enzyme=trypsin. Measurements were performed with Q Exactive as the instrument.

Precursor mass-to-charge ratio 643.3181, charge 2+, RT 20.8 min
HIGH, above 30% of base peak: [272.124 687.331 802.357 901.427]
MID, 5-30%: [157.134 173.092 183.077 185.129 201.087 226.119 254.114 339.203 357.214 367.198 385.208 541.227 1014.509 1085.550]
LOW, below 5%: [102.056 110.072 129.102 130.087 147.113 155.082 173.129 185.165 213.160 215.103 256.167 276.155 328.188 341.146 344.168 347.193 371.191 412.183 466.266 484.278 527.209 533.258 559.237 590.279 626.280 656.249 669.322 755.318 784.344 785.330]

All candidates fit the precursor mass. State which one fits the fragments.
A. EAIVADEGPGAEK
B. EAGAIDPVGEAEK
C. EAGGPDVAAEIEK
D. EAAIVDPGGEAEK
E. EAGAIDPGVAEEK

EAAIVDPGGEAEK (D). Matched b and y fragment ions: 9 for A, 6 for B, 7 for C, 15 for D and 4 for E.

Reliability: almost certain, 99%
Peaks accounted for: 102.06 -> a1, 129.10 -> y1-18, 130.09 -> y1-17, 147.11 -> y1, 155.08 -> int(PG), 157.13 -> int(AI-28), 173.09 -> a2, 183.08 -> b2-18, 185.13 -> int(AI), 185.17 -> int(IV-28), 201.09 -> b2, 213.16 -> int(IV), 215.10 -> int(VD), 254.11 -> b3-18, 256.17 -> int(AAI), 272.12 -> b3, 276.16 -> y2, 328.19 -> int(IVD), 341.15 -> int(PGGE), 344.17 -> y7(2+), 347.19 -> y3, 357.21 -> a4, 367.20 -> b4-18, 385.21 -> b4, 412.18 -> int(PGGEA), 466.27 -> b5-18, 484.28 -> b5, 533.26 -> y5, 541.23 -> int(PGGEAE), 590.28 -> y6, 669.32 -> y7-18, 687.33 -> y7, 784.34 -> y8-18, 785.33 -> y8-17, 802.36 -> y8, 901.43 -> y9, 1014.51 -> y10, 1085.55 -> y11